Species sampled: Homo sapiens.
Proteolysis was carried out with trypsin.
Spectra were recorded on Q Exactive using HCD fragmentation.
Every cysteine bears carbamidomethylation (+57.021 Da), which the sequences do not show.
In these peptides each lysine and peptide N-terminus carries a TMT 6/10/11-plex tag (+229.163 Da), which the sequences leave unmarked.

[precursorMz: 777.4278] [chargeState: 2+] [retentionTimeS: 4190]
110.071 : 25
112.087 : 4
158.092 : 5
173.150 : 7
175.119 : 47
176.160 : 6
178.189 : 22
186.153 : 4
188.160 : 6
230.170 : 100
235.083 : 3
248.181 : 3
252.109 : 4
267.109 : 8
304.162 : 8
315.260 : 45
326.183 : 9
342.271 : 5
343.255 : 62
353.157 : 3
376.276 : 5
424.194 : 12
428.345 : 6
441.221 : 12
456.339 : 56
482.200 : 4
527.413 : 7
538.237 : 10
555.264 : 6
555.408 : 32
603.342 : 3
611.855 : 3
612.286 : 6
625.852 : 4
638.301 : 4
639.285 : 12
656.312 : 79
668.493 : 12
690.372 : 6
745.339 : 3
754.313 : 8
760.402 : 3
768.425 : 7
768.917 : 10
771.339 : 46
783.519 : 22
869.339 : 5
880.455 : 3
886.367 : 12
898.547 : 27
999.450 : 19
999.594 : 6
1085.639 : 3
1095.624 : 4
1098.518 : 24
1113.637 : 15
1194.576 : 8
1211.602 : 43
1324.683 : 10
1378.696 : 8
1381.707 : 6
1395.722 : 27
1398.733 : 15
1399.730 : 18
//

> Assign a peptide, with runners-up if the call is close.
ILVLDDTNHER, 0.99

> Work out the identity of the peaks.
  110.071 imm H
  112.087 imm R-NH3
  158.092 y(1)-NH3+
  175.119 y(1)+
  230.170 intact tag
  252.109 internal NH
  267.109 internal HE
  304.162 y(2)+
  315.260 a(1)+
  343.255 b(1)+
  353.157 internal TNH
  424.194 y(3)-NH3+
  428.345 a(2)+
  441.221 y(3)+
  456.339 b(2)+
  482.200 internal TNHE
  527.413 a(3)+
  538.237 y(4)-NH3+
  555.264 y(4)+
  555.408 b(3)+
  625.852 b(9)++
  638.301 y(5)-H2O+
  639.285 y(5)-NH3+
  656.312 y(5)+
  668.493 b(4)+
  690.372 b(10)++
  754.313 y(6)-NH3+
  768.425 precursor-H2O++
  768.917 precursor-NH3++
  771.339 y(6)+
  783.519 b(5)+
  869.339 y(7)-NH3+
  886.367 y(7)+
  898.547 b(6)+
  999.450 y(8)+
  999.594 b(7)+
  1085.639 a(8)+
  1095.624 b(8)-H2O+
  1098.518 y(9)+
  1113.637 b(8)+
  1194.576 y(10)-NH3+
  1211.602 y(10)+